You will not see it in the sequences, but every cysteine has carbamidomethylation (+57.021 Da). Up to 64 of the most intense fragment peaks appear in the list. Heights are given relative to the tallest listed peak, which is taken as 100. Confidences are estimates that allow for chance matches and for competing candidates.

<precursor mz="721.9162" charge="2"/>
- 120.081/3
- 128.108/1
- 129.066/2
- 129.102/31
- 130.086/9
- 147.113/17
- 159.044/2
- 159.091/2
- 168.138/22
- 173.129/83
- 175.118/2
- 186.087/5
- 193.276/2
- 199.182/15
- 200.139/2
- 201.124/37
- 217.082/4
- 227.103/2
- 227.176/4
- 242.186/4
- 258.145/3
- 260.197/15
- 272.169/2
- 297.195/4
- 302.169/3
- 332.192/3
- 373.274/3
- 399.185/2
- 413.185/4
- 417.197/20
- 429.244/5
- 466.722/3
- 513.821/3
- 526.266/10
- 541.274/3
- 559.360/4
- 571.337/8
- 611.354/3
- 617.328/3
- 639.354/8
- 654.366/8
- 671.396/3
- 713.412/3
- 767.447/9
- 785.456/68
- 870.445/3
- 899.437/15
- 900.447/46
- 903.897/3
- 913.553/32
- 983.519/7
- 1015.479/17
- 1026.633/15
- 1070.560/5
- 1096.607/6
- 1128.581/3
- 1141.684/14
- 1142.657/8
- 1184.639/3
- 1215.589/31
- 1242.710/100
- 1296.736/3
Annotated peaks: 129.102 = y1-H2O; 130.086 = y1-NH3; 147.113 = y1; 159.091 = immonium W; 173.129 = a2; 199.182 = int. LL-CO; 201.124 = b2; 217.082 = int. TD; 227.103 = int. PE; 227.176 = int. LL; 242.186 = y2-H2O; 260.197 = y2; 302.169 = b3; 399.185 = b4-H2O; 413.185 = int. PEW; 417.197 = b4; 513.821 = y8++; 526.266 = int. PEWL; 541.274 = int. KPEW; 559.360 = y4; 571.337 = y9++; 639.354 = int. PEWLL; 671.396 = y11++; 713.412 = precursor-NH3++; 767.447 = y6-H2O; 785.456 = y6; 913.553 = y7; 1026.633 = y8; 1070.560 = b9; 1242.710 = y10; 1296.736 = b11
Possible sequences:
1) TVTDIKPEWLLK, probability 0.99
Molecular formula: C68H111N15O19
Precursor error: -0.2 ppm
Matched intensity: 69%
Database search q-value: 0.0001
Precursor neutral mass: 1441.818 Da
Stretches of unproven order: P7-E8

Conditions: The study's record names Spodoptera frugiperda and Trichoplusia ni. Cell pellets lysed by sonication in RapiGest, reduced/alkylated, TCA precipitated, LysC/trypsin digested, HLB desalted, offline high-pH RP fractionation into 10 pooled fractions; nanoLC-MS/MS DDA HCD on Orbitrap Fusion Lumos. Enzymatic digestion was performed using trypsin. Note that fragments of known charge are reported as if singly charged.